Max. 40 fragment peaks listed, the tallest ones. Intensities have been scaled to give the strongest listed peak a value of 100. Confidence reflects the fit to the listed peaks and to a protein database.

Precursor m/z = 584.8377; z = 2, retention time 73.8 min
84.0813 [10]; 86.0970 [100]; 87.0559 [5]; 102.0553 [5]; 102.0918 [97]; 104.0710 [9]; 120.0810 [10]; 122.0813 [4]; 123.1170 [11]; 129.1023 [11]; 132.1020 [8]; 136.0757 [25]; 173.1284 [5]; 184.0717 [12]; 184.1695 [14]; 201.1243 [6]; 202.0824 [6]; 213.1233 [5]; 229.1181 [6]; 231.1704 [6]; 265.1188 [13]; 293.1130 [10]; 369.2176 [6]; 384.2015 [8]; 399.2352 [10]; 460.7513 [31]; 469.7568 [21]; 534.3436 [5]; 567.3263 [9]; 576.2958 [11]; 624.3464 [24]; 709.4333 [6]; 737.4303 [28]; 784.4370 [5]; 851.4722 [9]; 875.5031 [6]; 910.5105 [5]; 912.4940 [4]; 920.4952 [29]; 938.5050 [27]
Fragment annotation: immonium L/I 86.10 | immonium N 87.06 | immonium E 102.06 | int SI-CO 173.13 | int NS-H2O 184.07 | int SI 201.12 | int NS 202.08 | y2 231.17 | b7++ 369.22 | b3 399.24 | b9-H2O++ 460.75 | b9++ 469.76 | b5 567.33 | b6 624.35 | a7 709.43 | b7 737.43 | b8 851.47 | a9 910.51 | b9-H2O 920.50 | b9 938.51
Top candidate: RELPAGINSIV
How sure: very high
Also possible: nothing close
PTMs: none; Chemical formula: C51H89N15O16; Bonds covered: 6 of 10; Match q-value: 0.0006; Species: Homo sapiens; Precursor neutral mass: 1167.661 Da; Order not fixed by the main ion series: R1-L3, P4-A5, I10-V11

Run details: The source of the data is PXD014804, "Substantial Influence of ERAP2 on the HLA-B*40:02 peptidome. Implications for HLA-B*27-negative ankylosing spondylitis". Sample: Homo sapiens. Sample conditions: strain: HMy2.C1R transfected with HLA-B*40:02; material: B lymphoblastoid cells; extract: HLA class I-bound peptides (W6/32 immunoaffinity, acid elution). Measurement was carried out with no protease digestion. Mass spectrometer: Q Exactive. Fragmentation method: HCD.